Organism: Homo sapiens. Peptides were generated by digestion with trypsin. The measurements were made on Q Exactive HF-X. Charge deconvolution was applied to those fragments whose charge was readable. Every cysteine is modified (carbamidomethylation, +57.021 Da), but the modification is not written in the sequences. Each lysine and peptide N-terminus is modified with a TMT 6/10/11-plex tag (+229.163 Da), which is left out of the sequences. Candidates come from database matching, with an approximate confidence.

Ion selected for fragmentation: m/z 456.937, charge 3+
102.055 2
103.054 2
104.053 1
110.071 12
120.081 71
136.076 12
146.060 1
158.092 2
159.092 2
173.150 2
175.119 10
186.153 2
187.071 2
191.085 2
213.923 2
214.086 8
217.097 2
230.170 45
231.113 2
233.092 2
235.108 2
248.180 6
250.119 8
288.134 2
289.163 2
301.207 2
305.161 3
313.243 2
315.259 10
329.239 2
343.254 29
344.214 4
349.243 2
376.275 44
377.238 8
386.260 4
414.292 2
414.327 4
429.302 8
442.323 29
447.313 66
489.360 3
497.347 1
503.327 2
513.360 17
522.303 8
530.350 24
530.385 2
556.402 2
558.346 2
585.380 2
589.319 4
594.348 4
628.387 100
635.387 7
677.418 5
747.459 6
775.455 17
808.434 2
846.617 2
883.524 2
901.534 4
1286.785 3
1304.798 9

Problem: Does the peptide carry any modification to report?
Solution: Yes. Mods: oxidation on M6.

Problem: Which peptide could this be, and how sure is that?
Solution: LVADFM[Oxidation]AK [near certain]

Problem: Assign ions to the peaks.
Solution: 104.053: imm M | 120.081: imm F | 187.071: internal AD | 230.170: cleaved tag | 289.163: y3-17^2+ | 315.259: a1 | 343.254: b1 | 376.275: y1 | 414.327: a2 | 429.302: y2-18 | 442.323: b2 | 447.313: y2 | 513.360: b3 | 530.350: y3-64 | 594.348: y3 | 628.387: b4 | 677.418: y4-64 | 747.459: a5 | 775.455: b5

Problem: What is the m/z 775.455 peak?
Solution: The ion b5 gives the peak at m/z 775.455; it corresponds to the first 5 residues (LVADF), charge 1+.

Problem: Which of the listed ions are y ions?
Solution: y1, y2 and y3.

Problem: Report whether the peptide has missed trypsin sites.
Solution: No, none.